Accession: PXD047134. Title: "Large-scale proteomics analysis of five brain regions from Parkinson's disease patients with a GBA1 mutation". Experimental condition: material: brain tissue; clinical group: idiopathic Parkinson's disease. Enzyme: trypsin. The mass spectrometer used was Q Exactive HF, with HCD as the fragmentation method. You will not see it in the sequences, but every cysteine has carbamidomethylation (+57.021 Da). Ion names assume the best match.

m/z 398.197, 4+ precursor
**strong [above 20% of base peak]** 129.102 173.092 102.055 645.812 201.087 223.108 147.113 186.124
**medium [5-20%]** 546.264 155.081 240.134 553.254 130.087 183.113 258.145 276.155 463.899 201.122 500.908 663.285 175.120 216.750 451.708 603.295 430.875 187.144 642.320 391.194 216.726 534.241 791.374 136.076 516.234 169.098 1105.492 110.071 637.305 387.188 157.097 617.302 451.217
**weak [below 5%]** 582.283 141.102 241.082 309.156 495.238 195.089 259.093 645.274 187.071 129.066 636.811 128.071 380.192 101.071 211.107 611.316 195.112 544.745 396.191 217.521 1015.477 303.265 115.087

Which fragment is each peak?
129.102 is y1-H2O; 173.092 is a2; 102.055 is E immonium; 645.812 is y11^2; 201.087 is b2; 147.113 is y1; 186.124 is internal GK; 553.254 is y9^2; 130.087 is y1-NH3; 258.145 is y2-H2O; 276.155 is y2; 463.899 is y12^3; 663.285 is y5; 451.708 is y7-NH3^2; 430.875 is y11^3; 391.194 is b8-H2O^2; 534.241 is y4; 791.374 is y6; 516.234 is y4-H2O; 1105.492 is y9; 637.305 is y11-NH3^2; 387.188 is y3-H2O; 157.097 is internal VG; 617.302 is y10^2; 451.217 is y7-H2O^2; 241.082 is internal EE-H2O; 259.093 is internal EE; 645.274 is y5-H2O; 187.071 is internal GE; 636.811 is y11-H2O^2; 101.071 is Q immonium; 544.745 is y9-NH3^2; 396.191 is y6^2

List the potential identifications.
* AEVGKGEQKEEEEK [0.99]

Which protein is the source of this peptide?
Neurofilament medium polypeptide (NEFM, P07197), residues 694 to 707.

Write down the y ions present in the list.
y1, y2, y4, y5, y6, y9, y10, y11 and y12.

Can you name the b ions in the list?
b2.